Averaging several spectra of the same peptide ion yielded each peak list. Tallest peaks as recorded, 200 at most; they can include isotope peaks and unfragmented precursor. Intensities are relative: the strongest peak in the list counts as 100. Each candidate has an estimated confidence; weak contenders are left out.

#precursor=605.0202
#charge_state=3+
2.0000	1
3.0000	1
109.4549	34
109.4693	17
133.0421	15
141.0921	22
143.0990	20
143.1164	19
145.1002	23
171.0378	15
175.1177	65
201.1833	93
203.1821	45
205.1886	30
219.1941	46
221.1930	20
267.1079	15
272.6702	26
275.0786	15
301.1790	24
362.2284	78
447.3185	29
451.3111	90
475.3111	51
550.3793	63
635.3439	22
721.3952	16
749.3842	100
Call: [iTRAQ8plex]-GLC[Carbamidomethyl]GGINSTVVK[iTRAQ8plex] - 99%
Modifications: an iTRAQ 8-plex tag on the N-terminus, carbamidomethylation on C3 and an iTRAQ 8-plex tag on K12
Backbone bonds with an ion: 6 of 11
Protein match: ATP synthase subunit gamma, mitochondrial (ATPC, Q96250)
Taxon: Arabidopsis thaliana
Stretches of unproven order: I6-V10
Fragment matches:
| m/z | ion |
|---|---|
| 133.0421 | immonium C(cam) |
| 275.0786 | C[Carbamidomethyl]GG internal |
| 362.2284 | b1 |
| 447.3185 | a2 |
| 451.3111 | y1 |
| 475.3111 | b2 |
| 550.3793 | y2 |
| 635.3439 | b3 |
| 721.3952 | a5 |
| 749.3842 | b5 |

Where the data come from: This sample is of Arabidopsis thaliana origin. Which fragmentation method? HCD.